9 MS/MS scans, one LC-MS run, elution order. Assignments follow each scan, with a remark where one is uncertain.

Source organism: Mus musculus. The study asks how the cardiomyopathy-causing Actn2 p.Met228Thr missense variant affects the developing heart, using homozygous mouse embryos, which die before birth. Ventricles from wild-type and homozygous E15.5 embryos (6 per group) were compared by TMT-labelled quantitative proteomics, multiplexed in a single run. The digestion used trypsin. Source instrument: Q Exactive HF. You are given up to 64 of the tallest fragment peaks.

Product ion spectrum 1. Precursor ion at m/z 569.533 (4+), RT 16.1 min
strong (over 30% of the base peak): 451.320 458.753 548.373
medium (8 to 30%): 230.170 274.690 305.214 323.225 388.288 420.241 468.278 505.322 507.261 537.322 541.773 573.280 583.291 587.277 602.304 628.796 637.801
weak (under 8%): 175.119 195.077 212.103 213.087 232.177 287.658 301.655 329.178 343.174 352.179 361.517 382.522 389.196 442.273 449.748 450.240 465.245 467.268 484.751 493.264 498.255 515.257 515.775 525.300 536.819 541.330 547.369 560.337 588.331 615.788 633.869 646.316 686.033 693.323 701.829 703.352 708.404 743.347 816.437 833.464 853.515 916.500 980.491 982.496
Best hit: (+304.21)-C(+57.02)HTIM(+15.99)NC(+57.02)TQTC(+57.02)PK(+304.21) (good)
PTMs: a TMTpro tag on the N-terminus, carbamidomethylation on C1, oxidation on M5, carbamidomethylation on C7, carbamidomethylation on C11 and a TMTpro tag on K13 | Calculated mass: 2274.0874 Da | Observed mass: 2274.103 Da
Ion assignments:
- y(2)²⁺, 274.690
- b(2)²⁺, 301.655
- tag ion, 305.214
- b(3)-H2O²⁺, 343.174
- b(3)²⁺, 352.179
- y(1), 451.320
- b(1), 465.245
- y(2), 548.373
- b(2), 602.304
- b(3), 703.352
- y(3), 708.404
- b(4), 816.437

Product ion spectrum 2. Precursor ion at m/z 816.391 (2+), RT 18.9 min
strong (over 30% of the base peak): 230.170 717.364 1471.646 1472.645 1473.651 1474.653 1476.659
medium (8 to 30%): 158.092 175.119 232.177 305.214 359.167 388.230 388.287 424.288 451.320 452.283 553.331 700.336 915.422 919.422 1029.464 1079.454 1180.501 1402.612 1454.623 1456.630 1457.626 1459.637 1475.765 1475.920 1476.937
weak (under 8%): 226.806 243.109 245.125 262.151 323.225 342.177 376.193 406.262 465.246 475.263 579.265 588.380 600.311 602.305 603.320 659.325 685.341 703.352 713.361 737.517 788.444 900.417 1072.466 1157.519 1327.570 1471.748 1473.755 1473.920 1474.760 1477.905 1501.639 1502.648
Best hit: (+304.21)-FTC(+57.02)SDNQVNSR (firm)
PTMs: a TMTpro tag on the N-terminus and carbamidomethylation on C3 | Calculated mass: 1630.7694 Da | Observed mass: 1630.767 Da
Ion assignments:
- y(1)-NH3, 158.092
- y(1), 175.119
- y(2)-NH3, 245.125
- y(2), 262.151
- tag ion, 305.214
- int NQV, 342.177
- y(3)-NH3, 359.167
- y(3), 376.193
- a(1), 424.288
- b(1), 452.283
- y(4), 475.263
- b(2), 553.331
- y(5), 603.320
- y(6)-NH3, 700.336
- b(3), 713.361
- y(6), 717.364
- b(5), 915.422
- y(8), 919.422
- b(6), 1029.464
- y(9), 1079.454
- b(7), 1157.519
- y(10), 1180.501

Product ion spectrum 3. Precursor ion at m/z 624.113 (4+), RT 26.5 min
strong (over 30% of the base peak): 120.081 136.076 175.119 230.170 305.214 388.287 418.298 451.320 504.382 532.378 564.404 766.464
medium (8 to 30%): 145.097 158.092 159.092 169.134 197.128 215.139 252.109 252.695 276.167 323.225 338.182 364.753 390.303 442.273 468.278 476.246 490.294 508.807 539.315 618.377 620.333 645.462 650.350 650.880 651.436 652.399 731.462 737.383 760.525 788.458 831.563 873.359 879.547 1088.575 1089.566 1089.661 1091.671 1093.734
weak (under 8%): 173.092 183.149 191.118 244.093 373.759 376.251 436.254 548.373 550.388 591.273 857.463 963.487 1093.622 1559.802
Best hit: K(+304.21)VITAFNDGLNHLDSLK(+304.21) (good)
PTMs: a TMTpro tag on K1 and a TMTpro tag on K17 | Calculated mass: 2492.4248 Da | Observed mass: 2492.423 Da
Ion assignments:
- imm F, 120.081
- tag ion, 305.214
- b(4)-H2O²⁺, 364.753
- b(4)²⁺, 373.759
- y(1), 451.320
- a(2), 504.382
- y(6)²⁺, 508.807
- b(2), 532.378
- y(2), 564.404
- b(3), 645.462
- y(9)²⁺, 650.880
- y(3), 651.436
- y(4), 766.464
- y(5), 879.547

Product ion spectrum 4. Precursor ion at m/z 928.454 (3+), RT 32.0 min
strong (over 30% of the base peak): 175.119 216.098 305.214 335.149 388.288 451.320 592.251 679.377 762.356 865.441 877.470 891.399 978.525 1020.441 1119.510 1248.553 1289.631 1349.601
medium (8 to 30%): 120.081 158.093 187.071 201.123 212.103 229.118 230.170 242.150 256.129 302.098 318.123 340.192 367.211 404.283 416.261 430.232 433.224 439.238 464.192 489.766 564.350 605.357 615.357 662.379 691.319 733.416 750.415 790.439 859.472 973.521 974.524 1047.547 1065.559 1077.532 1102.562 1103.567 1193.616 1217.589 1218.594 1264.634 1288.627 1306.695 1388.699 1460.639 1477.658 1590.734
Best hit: K(+304.21)MDADLSQLQTEVEEAVQEC(+57.02)R (good) / (+304.21)-KMDADLSQLQTEVEEAVQEC(+57.02)R (speculative)
The peaks do not settle the modification site.
PTMs: a TMTpro tag on K1 and carbamidomethylation on C20 | Calculated mass: 2782.3438 Da | Observed mass: 2782.340 Da
Ion assignments for the first candidate:
- y(1)-NH3, 158.093
- y(1), 175.119
- int DA, 187.071
- int LS, 201.123
- int SQ, 216.098
- int DL, 229.118
- int QL, 242.150
- int DAD, 302.098
- tag ion, 305.214
- y(2)-NH3, 318.123
- y(2), 335.149
- b(3)²⁺, 340.192
- b(5)²⁺, 433.224
- y(3), 464.192
- b(6)²⁺, 489.766
- b(2), 564.350
- y(4), 592.251
- b(3), 679.377
- y(5), 691.319
- b(4), 750.415
- y(6), 762.356
- b(5), 865.441
- y(7), 891.399
- b(6), 978.525
- y(8), 1020.441
- b(7)-H2O, 1047.547
- b(7), 1065.559
- y(9), 1119.510
- b(8), 1193.616
- y(10), 1248.553
- b(9), 1306.695
- y(11), 1349.601
- y(12)-NH3, 1460.639
- y(12), 1477.658
- y(13), 1590.734

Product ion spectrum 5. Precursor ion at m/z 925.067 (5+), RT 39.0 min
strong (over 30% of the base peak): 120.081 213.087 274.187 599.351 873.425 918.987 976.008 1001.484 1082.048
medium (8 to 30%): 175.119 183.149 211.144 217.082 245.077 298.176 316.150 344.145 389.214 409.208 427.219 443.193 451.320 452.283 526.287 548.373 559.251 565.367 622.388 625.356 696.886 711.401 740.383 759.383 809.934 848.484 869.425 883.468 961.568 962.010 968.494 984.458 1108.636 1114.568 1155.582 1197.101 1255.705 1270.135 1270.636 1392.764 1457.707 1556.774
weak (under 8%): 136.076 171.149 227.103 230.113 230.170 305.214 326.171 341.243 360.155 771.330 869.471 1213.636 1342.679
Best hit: (+304.21)-FLGPEIFFHPEFANPDFTQPISEVVDEVIQNC(+57.02)PIDVR picked at isotope +1 (firm)
PTMs: a TMTpro tag on the N-terminus and carbamidomethylation on C32 | Calculated mass: 4619.3007 Da | Observed mass: 4620.299 Da (M+1 peak)
Ion assignments:
- imm F, 120.081
- y(1), 175.119
- int PI-CO, 183.149
- int PI, 211.144
- int PD, 213.087
- int SE, 217.082
- int PE, 227.103
- int TQ, 230.113
- int DE, 245.077
- y(2), 274.187
- int PIS, 298.176
- tag ion, 305.214
- int SEV, 316.150
- int PID, 326.171
- int VDE, 344.145
- int PDF, 360.155
- y(3), 389.214
- int PISE, 427.219
- b(1), 452.283
- int PISEV, 526.287
- int PEFAN, 559.251
- b(2), 565.367
- y(5), 599.351
- b(3), 622.388
- int PISEVV, 625.356
- b(9)²⁺, 696.886
- y(6), 759.383
- b(11)²⁺, 809.934
- b(5), 848.484
- y(7), 873.425
- b(12)²⁺, 883.468
- b(13)²⁺, 918.987
- b(6), 961.568
- b(14)²⁺, 976.008
- y(8)-NH3, 984.458
- y(8), 1001.484
- b(16)²⁺, 1082.048
- b(7), 1108.636
- y(9), 1114.568
- b(17)²⁺, 1155.582
- b(18)-H2O²⁺, 1197.101
- y(10), 1213.636
- b(8), 1255.705
- b(19)²⁺, 1270.135
- b(19)²⁺ M+1, 1270.636
- y(11), 1342.679
- b(9), 1392.764
- y(12), 1457.707
- y(13), 1556.774

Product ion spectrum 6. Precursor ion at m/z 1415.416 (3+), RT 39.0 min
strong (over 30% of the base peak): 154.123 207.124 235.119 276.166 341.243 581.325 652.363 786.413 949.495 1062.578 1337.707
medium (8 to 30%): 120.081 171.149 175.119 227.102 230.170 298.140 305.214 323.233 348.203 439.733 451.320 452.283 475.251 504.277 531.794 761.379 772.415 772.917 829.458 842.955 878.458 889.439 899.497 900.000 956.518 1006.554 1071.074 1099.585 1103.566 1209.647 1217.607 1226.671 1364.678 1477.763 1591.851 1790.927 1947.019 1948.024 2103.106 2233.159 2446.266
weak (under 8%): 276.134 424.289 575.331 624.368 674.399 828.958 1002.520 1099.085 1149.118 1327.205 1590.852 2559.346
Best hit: (+304.21)-FEAPEALFQPHLIN(+0.98)VEGVGVAELLFNTIQAADIDTR picked at isotope +1 (tentative) / (+304.21)-FEAPEALFQPHLINVEGVGVAELLFNTIQAADIDTR picked at isotope +2 (tentative)
Deamidation and a 13C precursor both add about 1 Da.
Observed mass: 4243.226 Da (M+1 peak)
Ion assignments for the first candidate:
- imm F, 120.081
- y(1), 175.119
- int PH-CO, 207.124
- int PE, 227.102
- int PH, 235.119
- int FQ, 276.134
- y(2), 276.166
- int EAP, 298.140
- tag ion, 305.214
- int PHL, 348.203
- a(1), 424.289
- b(1), 452.283
- y(4), 504.277
- b(2), 581.325
- a(3), 624.368
- b(3), 652.363
- y(7), 761.379
- b(11)²⁺, 786.413
- b(12)²⁺, 842.955
- b(5), 878.458
- y(8), 889.439
- b(13)²⁺, 899.497
- b(13)²⁺ M+1, 900.000
- b(6), 949.495
- y(9), 1002.520
- b(7), 1062.578
- b(16)²⁺, 1071.074
- b(17)²⁺, 1099.585
- y(10), 1103.566
- b(18)²⁺, 1149.118
- b(8), 1209.647
- y(11), 1217.607
- b(22)²⁺, 1327.205
- b(9), 1337.707
- y(12), 1364.678
- y(13), 1477.763
- y(14), 1590.852
- y(14) M+1, 1591.851
- y(16), 1790.927
- y(18), 1947.019
- y(18) M+1, 1948.024
- y(20), 2103.106
- y(23), 2446.266
- y(24), 2559.346

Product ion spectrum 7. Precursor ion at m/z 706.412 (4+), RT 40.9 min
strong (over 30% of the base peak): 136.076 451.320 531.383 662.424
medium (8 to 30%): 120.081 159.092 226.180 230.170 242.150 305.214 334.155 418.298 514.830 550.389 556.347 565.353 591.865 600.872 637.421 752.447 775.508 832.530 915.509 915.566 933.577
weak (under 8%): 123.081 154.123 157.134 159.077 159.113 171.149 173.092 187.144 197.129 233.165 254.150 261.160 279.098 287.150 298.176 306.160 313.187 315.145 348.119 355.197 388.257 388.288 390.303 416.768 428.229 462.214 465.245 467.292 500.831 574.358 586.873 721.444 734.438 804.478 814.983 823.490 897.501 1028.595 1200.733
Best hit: (+304.21)-IIMIGTLTALQWFIYDSVK(+304.21) picked at isotope +2 (firm)
PTMs: a TMTpro tag on the N-terminus and a TMTpro tag on K19 | Calculated mass: 2819.6156 Da | Observed mass: 2821.619 Da (M+2 peak)
Ion assignments:
- imm F, 120.081
- imm Y, 136.076
- int GT, 159.077
- imm W, 159.092
- int TA, 173.092
- int FI-CO, 233.165
- int LQ, 242.150
- int FI, 261.160
- int YD, 279.098
- int QW-CO, 287.150
- tag ion, 305.214
- int WF-CO, 306.160
- int ALQ, 313.187
- int QW, 315.145
- int WF, 334.155
- a(1), 390.303
- b(1), 418.298
- int LQW, 428.229
- y(1), 451.320
- int QWF, 462.214
- b(2), 531.383
- y(2), 550.389
- y(3), 637.421
- b(3), 662.424
- y(4)-H2O, 734.438
- y(4), 752.447
- b(4), 775.508
- b(5), 832.530
- y(5)-H2O, 897.501
- y(5), 915.509
- b(6)-H2O, 915.566
- b(6), 933.577
- y(6), 1028.595
- b(9)-H2O, 1200.733

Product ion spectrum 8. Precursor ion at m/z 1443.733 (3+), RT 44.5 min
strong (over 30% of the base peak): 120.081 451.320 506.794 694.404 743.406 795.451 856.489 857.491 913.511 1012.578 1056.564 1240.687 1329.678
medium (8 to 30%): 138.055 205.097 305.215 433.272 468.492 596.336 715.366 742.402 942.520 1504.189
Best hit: (+304.21)-QYFIGVLDIAGFEIFDFNSFEQLC(+57.02)INFTNEK(+304.21) picked at isotope +2 (fair) / (+304.21)-QYFIGVLDIAGFEIFDFN(+0.98)SFEQLC(+57.02)INFTNEK(+304.21) picked at isotope +1 (speculative)
Deamidation and a 13C precursor both add about 1 Da.
Observed mass: 4328.177 Da (M+2 peak)
Ion assignments for the first candidate:
- imm F, 120.081
- int GF, 205.097
- tag ion, 305.215
- b(1), 433.272
- y(1), 451.320
- b(2), 596.336
- y(3), 694.404
- b(3), 743.406
- y(4), 795.451
- b(4), 856.489
- b(4) M+1, 857.491
- b(5), 913.511
- y(5), 942.520
- b(6), 1012.578
- y(6), 1056.564
- b(8), 1240.687
- y(8), 1329.678

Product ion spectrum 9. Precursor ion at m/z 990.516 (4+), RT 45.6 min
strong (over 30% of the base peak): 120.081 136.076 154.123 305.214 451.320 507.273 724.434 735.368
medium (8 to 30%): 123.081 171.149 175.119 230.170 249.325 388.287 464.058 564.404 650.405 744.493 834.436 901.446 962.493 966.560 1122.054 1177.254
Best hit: (+304.21)-SDPMVQC(+57.02)IIEESGEHIIAGAGELHLEIC(+57.02)LK(+304.21) picked at isotope +2 (good)
PTMs: a TMTpro tag on the N-terminus, carbamidomethylation on C7, carbamidomethylation on C28 and a TMTpro tag on K30 | Calculated mass: 3956.0343 Da | Observed mass: 3958.035 Da (M+2 peak)
Ion assignments:
- tag ion, 305.214
- y(1), 451.320
- b(2), 507.273
- y(2), 564.404
- y(3), 724.434
- b(4), 735.368
- b(5), 834.436
- b(6), 962.493
- y(5), 966.560
- b(17)²⁺, 1122.054